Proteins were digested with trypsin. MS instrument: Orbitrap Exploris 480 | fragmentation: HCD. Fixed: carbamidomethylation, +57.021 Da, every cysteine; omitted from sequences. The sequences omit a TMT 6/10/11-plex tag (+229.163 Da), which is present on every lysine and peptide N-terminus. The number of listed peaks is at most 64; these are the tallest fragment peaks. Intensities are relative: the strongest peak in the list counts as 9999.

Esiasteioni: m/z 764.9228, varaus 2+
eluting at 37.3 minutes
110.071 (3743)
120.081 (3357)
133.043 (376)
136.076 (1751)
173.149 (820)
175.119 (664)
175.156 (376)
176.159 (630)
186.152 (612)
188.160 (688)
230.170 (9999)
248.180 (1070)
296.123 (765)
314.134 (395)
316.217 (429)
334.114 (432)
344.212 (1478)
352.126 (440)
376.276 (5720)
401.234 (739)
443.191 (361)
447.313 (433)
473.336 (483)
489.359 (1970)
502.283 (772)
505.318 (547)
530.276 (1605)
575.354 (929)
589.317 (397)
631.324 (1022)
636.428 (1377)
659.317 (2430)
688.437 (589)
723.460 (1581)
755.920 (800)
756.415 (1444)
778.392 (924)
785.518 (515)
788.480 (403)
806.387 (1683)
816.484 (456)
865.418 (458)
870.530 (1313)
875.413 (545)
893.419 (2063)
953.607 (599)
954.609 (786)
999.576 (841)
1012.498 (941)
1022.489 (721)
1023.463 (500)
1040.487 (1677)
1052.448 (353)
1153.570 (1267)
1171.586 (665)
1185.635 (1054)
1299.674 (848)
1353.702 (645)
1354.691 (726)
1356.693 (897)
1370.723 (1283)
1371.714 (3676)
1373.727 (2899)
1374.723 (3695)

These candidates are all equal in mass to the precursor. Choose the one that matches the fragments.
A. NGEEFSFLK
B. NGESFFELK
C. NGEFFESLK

Option: A; peptide: NGEEFSFLK. Per candidate, the matched b and y ions number 15 for A, 9 for B and 9 for C.

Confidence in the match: secure
Fragment annotation: y(1) (376.276), y(2) (489.359), y(3) (636.428), y(4) (723.460), y(5) (870.530), y(6) (999.576), y(8) (1185.635), b(1) (344.212), b(2) (401.234), b(3) (530.276), b(4) (659.317), b(5) (806.387), b(6) (893.419), b(7) (1040.487), b(8) (1153.570), b(6)-H2O (875.413), b(7)-NH3 (1023.463), a(1) (316.217), a(3) (502.283), a(4) (631.324), a(5) (778.392), a(7) (1012.498), p-H2O(2+) (755.920), p-NH3(2+) (756.415), immonium F (120.081), whole tag (230.170)